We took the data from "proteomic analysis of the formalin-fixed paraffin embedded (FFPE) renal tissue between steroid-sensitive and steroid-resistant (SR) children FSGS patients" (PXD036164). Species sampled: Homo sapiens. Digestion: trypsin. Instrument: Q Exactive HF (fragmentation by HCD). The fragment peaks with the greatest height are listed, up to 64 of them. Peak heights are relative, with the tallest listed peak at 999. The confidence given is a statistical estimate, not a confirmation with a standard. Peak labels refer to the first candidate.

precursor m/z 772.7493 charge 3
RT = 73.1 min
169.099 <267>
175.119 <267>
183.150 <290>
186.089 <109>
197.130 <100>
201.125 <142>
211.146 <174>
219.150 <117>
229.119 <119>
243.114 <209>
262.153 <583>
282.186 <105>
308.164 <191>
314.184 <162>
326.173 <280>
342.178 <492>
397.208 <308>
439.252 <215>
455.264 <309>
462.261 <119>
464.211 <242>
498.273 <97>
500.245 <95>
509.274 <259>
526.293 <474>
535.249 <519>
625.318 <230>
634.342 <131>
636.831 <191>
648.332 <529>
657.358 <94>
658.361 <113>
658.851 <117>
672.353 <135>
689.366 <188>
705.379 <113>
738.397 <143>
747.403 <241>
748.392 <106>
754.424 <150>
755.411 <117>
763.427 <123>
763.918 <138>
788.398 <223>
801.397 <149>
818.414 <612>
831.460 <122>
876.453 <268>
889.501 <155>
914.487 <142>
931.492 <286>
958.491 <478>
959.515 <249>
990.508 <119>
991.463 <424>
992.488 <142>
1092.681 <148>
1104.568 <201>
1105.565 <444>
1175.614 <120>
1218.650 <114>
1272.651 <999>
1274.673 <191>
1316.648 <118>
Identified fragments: y1 = 175.119 | y2 = 262.153 | y4 = 464.211 | y5 = 535.249 | y6 = 648.332 | y7 = 747.403 | y8 = 876.453 | y9 = 991.463 | y10 = 1104.568 | y11 = 1175.614 | y12 = 1272.651 | y12(2+) = 636.831 | b2 = 186.089 | b3 = 243.114 | b4 = 342.178 | b5 = 455.264 | b6 = 526.293 | b7 = 689.366 | b8 = 818.414 | b9 = 931.492 | a4 = 314.184 | internal PA = 169.099 | internal LP-CO = 183.150 | internal LD-CO = 201.125 | internal LP = 211.146 | internal LD = 229.119 | internal PALD = 397.208 | internal PALDEV = 625.318
Putative peptide: [Carbamidomethyl]-AGGVLAYELLPALDEVLASDSR
ID confidence: 75%
Observed mass: 2315.226 Da